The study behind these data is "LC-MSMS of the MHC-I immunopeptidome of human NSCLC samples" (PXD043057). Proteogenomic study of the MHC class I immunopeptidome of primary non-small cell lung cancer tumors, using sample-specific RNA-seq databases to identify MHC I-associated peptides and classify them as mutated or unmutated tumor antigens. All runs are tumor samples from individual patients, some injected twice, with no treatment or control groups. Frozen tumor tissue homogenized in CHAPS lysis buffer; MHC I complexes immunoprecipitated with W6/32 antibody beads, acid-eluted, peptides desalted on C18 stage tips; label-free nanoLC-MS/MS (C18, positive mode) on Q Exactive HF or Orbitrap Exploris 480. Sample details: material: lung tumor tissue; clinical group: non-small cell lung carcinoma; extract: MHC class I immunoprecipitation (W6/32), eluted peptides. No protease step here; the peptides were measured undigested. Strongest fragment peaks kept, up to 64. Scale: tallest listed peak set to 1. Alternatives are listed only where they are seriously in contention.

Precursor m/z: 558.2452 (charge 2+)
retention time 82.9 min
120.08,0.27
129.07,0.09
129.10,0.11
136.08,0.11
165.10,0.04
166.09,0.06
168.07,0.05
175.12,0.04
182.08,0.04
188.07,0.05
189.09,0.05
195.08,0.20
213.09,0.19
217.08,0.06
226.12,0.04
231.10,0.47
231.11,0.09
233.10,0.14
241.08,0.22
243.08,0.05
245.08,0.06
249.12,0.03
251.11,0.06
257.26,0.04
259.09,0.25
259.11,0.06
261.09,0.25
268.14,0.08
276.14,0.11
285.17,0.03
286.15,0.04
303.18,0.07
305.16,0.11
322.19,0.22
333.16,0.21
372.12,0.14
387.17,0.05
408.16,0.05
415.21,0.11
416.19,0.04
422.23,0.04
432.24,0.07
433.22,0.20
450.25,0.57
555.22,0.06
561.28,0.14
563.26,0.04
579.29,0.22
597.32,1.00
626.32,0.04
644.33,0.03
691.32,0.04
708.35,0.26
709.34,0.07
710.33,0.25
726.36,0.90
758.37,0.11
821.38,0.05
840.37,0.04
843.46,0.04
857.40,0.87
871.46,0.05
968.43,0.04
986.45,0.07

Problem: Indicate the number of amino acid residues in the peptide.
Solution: The peptide has 8 residues.

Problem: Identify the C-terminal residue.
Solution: Phenylalanine, i.e. F.

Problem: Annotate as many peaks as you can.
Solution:
m/z 166.09: y1
m/z 322.19: y2
m/z 450.25: y3
m/z 597.32: y4
m/z 726.36: y5
m/z 857.40: y6
m/z 986.45: y7
m/z 259.09: b2
m/z 305.16: y2-NH3
m/z 432.24: y3-H2O
m/z 433.22: y3-NH3
m/z 708.35: y5-H2O
m/z 840.37: y6-NH3
m/z 968.43: y7-H2O
m/z 241.08: b2-H2O
m/z 372.12: b3-H2O
m/z 231.10: a2
m/z 233.10: internal EM-CO
m/z 243.08: internal EM-H2O
m/z 261.09: internal EM
m/z 276.14: internal FQ
m/z 285.17: internal QR
m/z 408.16: internal MEF
m/z 561.28: internal EFQR
m/z 120.08: imm. F

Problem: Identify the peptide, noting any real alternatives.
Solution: EEMEFQRF - 99%

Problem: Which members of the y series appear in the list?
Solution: y1, y2, y3, y4, y5, y6 and y7.

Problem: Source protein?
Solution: DNA polymerase epsilon subunit 3 (POLE3, Q9NRF9), residues 74 to 81.

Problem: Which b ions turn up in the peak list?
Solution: b2.